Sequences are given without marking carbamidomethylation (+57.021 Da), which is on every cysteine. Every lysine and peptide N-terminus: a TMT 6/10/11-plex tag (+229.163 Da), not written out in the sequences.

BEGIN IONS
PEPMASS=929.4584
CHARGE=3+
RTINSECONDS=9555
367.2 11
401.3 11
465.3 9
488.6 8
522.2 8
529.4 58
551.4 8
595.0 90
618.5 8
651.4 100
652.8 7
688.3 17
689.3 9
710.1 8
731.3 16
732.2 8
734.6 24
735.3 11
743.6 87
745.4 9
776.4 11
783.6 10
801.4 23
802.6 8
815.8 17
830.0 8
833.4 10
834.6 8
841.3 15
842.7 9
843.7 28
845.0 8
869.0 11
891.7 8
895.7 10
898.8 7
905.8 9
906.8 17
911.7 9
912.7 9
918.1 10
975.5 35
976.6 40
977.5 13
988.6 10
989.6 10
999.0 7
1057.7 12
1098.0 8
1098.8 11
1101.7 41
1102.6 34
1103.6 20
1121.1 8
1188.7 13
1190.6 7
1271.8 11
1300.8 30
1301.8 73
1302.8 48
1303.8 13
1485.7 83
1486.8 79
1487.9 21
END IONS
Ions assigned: 522.2 y4, 651.4 y5 +E, 1485.7 y12, 743.6 y12^2, 688.3 b4, 801.4 b5 +I, 1057.7 b7 +QQ, 529.4 b7^2, 1188.7 b8 +M, 595.0 b8^2, 1301.8 b9 +I, 734.6 y12-H2O^2, 1098.8 y18-H2O^2, 783.6 b5-H2O, 689.3 b4 iso1, 1302.8 b9 iso1, 1486.8 y12 iso1
Top candidate: TIEDIQQMIPENFEMSELYAR
Confidence: 90%
Modified residues: only the fixed ones
Formula: C119[13C]4H193N28[15N]O40S2
Error: +1.0 ppm
Explained intensity: 54%
Bonds covered: 7 of 20
Species: Paratrimastix pyriformis
Precursor neutral mass: 2785.353 Da
Order not shown by the fragments: T1-D4, P10-S16, L18-R21

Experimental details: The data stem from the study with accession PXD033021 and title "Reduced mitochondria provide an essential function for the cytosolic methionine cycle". Species sampled: Paratrimastix pyriformis. Conditions of this sample: material: cells; tmt channels: differential centrifugation subcellular fractions (LOPIT). Enzyme: trypsin. The instrument was Orbitrap Fusion, and the fragmentation method was CID. MS2 resolution: low (0.5 m/z tolerance).